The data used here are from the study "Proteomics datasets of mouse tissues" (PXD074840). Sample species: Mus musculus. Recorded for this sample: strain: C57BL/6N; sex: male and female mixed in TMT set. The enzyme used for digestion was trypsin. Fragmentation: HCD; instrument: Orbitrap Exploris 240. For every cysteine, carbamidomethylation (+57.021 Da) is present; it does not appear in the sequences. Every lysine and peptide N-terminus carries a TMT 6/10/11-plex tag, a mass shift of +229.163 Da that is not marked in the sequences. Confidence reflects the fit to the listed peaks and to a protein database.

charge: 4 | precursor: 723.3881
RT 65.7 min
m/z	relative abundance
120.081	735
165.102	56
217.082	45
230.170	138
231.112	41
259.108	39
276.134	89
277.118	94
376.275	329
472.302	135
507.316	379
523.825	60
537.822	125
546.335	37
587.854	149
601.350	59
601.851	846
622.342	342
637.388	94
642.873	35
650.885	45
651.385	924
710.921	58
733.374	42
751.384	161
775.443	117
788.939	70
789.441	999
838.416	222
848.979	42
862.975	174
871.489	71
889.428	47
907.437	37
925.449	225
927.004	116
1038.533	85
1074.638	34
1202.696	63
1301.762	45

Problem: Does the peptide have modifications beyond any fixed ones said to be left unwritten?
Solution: No, there is none to report.

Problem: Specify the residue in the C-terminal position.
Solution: Lysine, K.

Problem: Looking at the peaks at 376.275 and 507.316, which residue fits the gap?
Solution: Difference 131.041, in line with methionine (M) (residue mass 131.040).

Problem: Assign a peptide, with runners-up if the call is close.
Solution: IKENMQVFEFQLSSEDMK
Confidence: firm
Runners-up: n/a

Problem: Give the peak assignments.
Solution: {"immonium F": 120.081, "int(SE)": 217.082, "tag ion": 230.170, "int(FE-H2O)": 259.108, "int(FQ)": 276.134, "int(FE)": 277.118, "y1": 376.275, "b4++": 472.302, "y2": 507.316, "b5++": 537.822, "int(KEN)": 601.350, "b6++": 601.851, "y3": 622.342, "b7-NH3++": 642.873, "b7++": 651.385, "y4-H2O": 733.374, "y4": 751.384, "b9++": 789.441, "y5": 838.416, "b10++": 862.975, "y6-H2O": 907.437, "y6": 925.449, "b11++": 927.004, "y7": 1038.533, "b5": 1074.638, "b6": 1202.696, "b7": 1301.762}

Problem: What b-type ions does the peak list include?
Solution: b4, b5, b6, b7, b9, b10 and b11.